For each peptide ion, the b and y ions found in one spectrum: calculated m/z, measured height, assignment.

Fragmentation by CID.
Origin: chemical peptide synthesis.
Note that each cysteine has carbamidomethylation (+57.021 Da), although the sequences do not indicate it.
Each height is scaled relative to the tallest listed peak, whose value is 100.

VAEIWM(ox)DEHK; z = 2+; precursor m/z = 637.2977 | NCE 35
284.172: 4 y2
300.155: 30 b3
413.239: 16 b4
487.724: 12 y7^2+
528.241: 11 y4
552.245: 57 y8^2+
587.763: 43 y9^2+
599.319: 8 b5
675.277: 25 y5
746.354: 4 b6
861.381: 100 b7
974.440: 33 y7
990.424: 5 b8
1103.483: 15 y8
1127.483: 13 b9
1174.520: 1 y9

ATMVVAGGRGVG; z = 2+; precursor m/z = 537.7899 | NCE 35
232.129: 2 y3
304.133: 2 b3
388.230: 2 y4
403.201: 8 b4
422.229: 3 b9^2+
445.252: 11 y5
450.740: 15 b10^2+
451.747: 4 y10^2+
500.274: 100 b11^2+
502.269: 42 b5
573.307: 35 b6
630.328: 7 b7
672.379: 16 y8
687.349: 6 b8
771.447: 4 y9
843.451: 13 b9
900.472: 17 b10
902.488: 2 y10

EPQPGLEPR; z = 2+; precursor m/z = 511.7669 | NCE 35
175.119: 2 y1
272.172: 47 y2
334.690: 6 y6^2+
355.161: 1 b3
398.719: 8 y7^2+
401.214: 100 y3
571.320: 5 y5
668.373: 73 y6
751.362: 3 b7
796.431: 1 y7

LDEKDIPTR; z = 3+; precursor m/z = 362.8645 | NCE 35
175.119: 3 y1
187.113: 48 y3^2+
229.118: 17 b2
243.632: 1 b4^2+
276.167: 15 y2
301.145: 5 b5^2+
373.219: 100 y3
406.213: 1 b7^2+
429.738: 49 y7^2+
486.303: 7 y4
487.251: 76 y8^2+
601.330: 24 y5
714.367: 17 b6

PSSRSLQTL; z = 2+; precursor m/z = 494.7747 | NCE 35
185.092: 7 b2
233.150: 45 y2
314.674: 5 b6^2+
361.208: 7 y3
378.704: 40 b7^2+
402.732: 7 y7^2+
428.225: 12 b4
429.227: 86 b8^2+
515.257: 5 b5
561.324: 2 y5
628.341: 29 b6
756.400: 100 b7
804.457: 21 y7
857.448: 17 b8
891.489: 14 y8